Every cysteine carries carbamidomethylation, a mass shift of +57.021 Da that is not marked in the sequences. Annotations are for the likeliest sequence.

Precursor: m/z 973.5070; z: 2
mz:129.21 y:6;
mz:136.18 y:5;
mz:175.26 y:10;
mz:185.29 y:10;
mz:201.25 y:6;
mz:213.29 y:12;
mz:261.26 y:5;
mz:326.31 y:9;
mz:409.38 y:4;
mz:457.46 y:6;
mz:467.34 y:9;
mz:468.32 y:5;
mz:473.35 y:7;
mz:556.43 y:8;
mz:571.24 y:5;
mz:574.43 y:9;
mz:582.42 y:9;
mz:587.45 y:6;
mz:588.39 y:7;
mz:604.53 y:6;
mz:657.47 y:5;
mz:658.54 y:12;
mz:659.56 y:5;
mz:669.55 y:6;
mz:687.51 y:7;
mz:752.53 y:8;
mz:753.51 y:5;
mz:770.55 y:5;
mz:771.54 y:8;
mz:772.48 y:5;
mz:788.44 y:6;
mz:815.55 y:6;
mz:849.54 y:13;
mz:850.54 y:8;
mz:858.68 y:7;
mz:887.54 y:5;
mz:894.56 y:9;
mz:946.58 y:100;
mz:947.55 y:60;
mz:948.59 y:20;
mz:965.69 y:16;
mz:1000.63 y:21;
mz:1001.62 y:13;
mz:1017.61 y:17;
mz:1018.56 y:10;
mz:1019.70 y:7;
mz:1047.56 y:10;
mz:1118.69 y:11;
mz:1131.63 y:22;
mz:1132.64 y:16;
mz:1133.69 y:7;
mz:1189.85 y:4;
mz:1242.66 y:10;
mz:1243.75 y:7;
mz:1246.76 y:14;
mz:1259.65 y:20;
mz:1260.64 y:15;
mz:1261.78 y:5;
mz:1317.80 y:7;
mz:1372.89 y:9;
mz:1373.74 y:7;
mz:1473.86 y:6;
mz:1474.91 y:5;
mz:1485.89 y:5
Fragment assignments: 175.26 = y1; 467.34 = y3; 582.42 = y4; 752.53 = y6; 849.54 = y7; 946.58 = y8; 1017.61 = y9; 1131.63 = y10; 1259.65 = y11; 1372.89 = y12; 1473.86 = y13; 213.29 = b2; 326.31 = b3; 473.35 = b4; 574.43 = b5; 687.51 = b6; 815.55 = b7; 1000.63 = b9; 1242.66 = y11-NH3; 858.68 = y15-H2O++; 556.43 = b5-H2O; 669.55 = b6-H2O; 185.29 = a2; 136.18 = imm Y; 753.51 = y6 isotope; 850.54 = y7 isotope; 947.55 = y8 isotope; 1001.62 = b9 isotope; 1018.56 = y9 isotope; 1132.64 = y10 isotope; 1243.75 = y11-NH3 isotope; 1260.64 = y11 isotope; 1373.74 = y12 isotope; 1474.91 = y13 isotope
Proposed sequence: VLLM[Oxidation]TLQNAPPGLDYER
Estimated probability: 0.99
Other contenders: none in contention
Modified residues: oxidation on M4; Calculated monoisotopic mass: 1944.9979 Da; Bond coverage: 13 of 16; Stretches of unproven order: V1-L2, G12-L13, Y15-E16

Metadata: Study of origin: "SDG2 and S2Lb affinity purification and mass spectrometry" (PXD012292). Source organism: Arabidopsis thaliana. Experimental condition: material: seedlings; time: 10 days old. The sample was digested using trypsin. Acquisition instrument: Orbitrap Fusion. Fragments were measured at unit resolution, so match them within 0.5 m/z.